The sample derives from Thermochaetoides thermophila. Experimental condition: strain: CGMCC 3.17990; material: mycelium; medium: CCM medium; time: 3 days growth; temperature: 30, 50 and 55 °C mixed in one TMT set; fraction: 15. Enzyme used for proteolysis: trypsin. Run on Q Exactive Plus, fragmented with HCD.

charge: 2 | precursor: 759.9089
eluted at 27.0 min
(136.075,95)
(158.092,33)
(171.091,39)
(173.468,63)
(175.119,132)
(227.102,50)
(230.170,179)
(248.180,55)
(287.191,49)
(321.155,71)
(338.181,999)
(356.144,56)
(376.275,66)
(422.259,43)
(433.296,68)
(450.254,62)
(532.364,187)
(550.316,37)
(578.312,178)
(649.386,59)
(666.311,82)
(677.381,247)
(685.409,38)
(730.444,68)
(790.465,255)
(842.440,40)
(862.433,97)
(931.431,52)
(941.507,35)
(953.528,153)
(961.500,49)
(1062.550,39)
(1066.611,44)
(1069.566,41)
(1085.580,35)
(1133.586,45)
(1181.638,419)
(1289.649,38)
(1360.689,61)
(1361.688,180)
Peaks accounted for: y2 at 338.181, b8 at 1181.638, b5 at 790.465, b4 at 677.381, tag ion at 230.170, b3 at 578.312, b6 at 953.528, y1 at 175.119, Y immonium at 136.075, y2-NH3 at 321.155, b2 at 450.254, a4 at 649.386, b1 at 287.191, b7 at 1066.611, a2 at 422.259, y8 at 1069.566, y6 at 842.440, a3 at 550.316, y7 at 941.507, y1-NH3 at 158.092
Peptide: (tmt)-GYQVLYLDYR
Conf.: 99%
Modified residues: a TMT 6/10/11-plex tag on the N-terminus; Formula: C69[13C]4H108N15[15N]O19; Monoisotopic mass: 1517.8081 Da; Matched intensity: 70%; Cleavages seen: 9 of 9; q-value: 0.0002; Protein: Aminopeptidase-like protein (CTHT_0067260, G0SGR2); Observed mass: 1517.803 Da